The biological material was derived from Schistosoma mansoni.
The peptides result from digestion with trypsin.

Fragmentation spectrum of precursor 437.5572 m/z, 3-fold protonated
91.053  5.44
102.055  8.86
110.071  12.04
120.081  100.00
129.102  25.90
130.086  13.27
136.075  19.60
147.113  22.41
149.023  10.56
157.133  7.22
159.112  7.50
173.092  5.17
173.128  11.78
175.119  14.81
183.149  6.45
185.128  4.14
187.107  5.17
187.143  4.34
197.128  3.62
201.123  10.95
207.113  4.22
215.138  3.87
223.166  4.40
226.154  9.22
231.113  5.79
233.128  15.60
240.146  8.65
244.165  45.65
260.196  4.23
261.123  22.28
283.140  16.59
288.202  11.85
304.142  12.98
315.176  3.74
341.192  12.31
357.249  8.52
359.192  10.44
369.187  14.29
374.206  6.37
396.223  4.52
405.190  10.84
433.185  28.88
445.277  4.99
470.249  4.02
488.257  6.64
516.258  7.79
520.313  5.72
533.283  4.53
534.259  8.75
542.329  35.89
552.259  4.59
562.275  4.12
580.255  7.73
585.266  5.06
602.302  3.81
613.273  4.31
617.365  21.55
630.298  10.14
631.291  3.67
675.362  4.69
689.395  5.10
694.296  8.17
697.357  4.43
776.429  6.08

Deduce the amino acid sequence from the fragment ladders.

Precursor m/z = 437.5572, charge = 3+, neutral mass = 1309.650 Da.

Reading from the C-terminal end, the y series starts at water plus a proton (19.018):
y1 147.113: +128.095 = K
y2 244.165: +97.052 = P
y3 357.249: +113.084 = L/I
y4 520.313: +163.064 = Y
y5 617.365: +97.052 = P
From the end of the y ladder to the whole peptide (MH+): 693.29 = residues not identified by this step

b ions read from the N-terminal end; the starting point is a proton (1.007):
b2 304.142: +303.135 = tentatively M(+15.99) + R, order unknown
b3 433.185: +129.043 = E
b4 580.255: +147.070 = F
b5 694.296: +114.041 = N

What the steps support is [gap 303.135]EFNPYLPK; they leave the rest open. L = Leu or Ile.

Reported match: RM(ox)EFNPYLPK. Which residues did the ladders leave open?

Gap 303.135 -> RM(ox) (303.137)
Its calculated mass is 1309.649 Da, and the precursor gives 1309.650.

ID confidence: 0.99
What each peak is:
imm E	102.055
imm F	120.081
y1-H2O+	129.102
y1-NH3+	130.086
imm Y	136.075
y1+	147.113
y2-H2O+	226.154
int PY-CO	233.128
b2-CH4SO+	240.146
y2+	244.165
int PY	261.123
b2+	304.142
y3+	357.249
b3-CH4SO+	369.187
int PYL	374.206
a3+	405.190
b3+	433.185
b4-CH4SO+	516.258
y4+	520.313
a4+	552.259
b4+	580.255
y5+	617.365
b5-CH4SO+	630.298
b5+	694.296